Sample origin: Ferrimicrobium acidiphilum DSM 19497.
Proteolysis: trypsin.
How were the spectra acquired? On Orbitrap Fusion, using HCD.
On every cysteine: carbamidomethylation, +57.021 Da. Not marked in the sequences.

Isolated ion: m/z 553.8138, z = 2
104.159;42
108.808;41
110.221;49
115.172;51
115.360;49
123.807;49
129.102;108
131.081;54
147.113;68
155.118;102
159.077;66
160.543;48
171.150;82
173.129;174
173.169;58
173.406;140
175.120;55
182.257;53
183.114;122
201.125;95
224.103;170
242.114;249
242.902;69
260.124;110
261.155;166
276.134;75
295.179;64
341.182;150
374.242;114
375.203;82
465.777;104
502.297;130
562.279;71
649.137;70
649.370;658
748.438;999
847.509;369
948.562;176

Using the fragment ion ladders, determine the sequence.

The precursor has m/z 553.8138 and charge 2+, which gives a neutral mass of 1105.613 Da.

The y ladder begins at 19.018 (water plus a proton) and is read from the C-terminus:
y1 147.113: +128.095 = K
y2 261.155: +114.042 = N
y3 374.242: +113.087 = L/I
y4 502.297: +128.055 = Q
y5 649.370: +147.073 = F
y6 748.438: +99.068 = V
y7 847.509: +99.071 = V
y8 948.562: +101.053 = T
Intact peptide (MH+) less the final y ion: 158.06 = maybe A + S, or G + T; order not shown

b series, N-terminal residue first, counted from a proton (1.007):
b2 159.077: +158.070 = maybe A + S, or G + T; order not shown
b3 260.124: +101.047 = T

Combined: [158.070 Da]TVVFQLNK. These steps give only the mass of each gap. Read L as L or I.

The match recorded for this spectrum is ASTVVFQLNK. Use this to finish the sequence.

158.070 = AS (calculated 158.069)
Whole peptide: calculated 1105.613 Da, measured 1105.613.

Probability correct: 99%
Fragment assignments:
y(1)-H2O+	129.102
a(2)+	131.081
y(1)+	147.113
b(2)+	159.077
int(TV-CO)	173.129
int(TV-H2O)	183.114
int(TV)	201.125
b(3)-H2O+	242.114
b(3)+	260.124
y(2)+	261.155
int(FQ)	276.134
b(4)-H2O+	341.182
y(3)+	374.242
int(VFQ)	375.203
y(8)-H2O++	465.777
y(4)+	502.297
y(5)+	649.370
y(6)+	748.438
y(7)+	847.509
y(8)+	948.562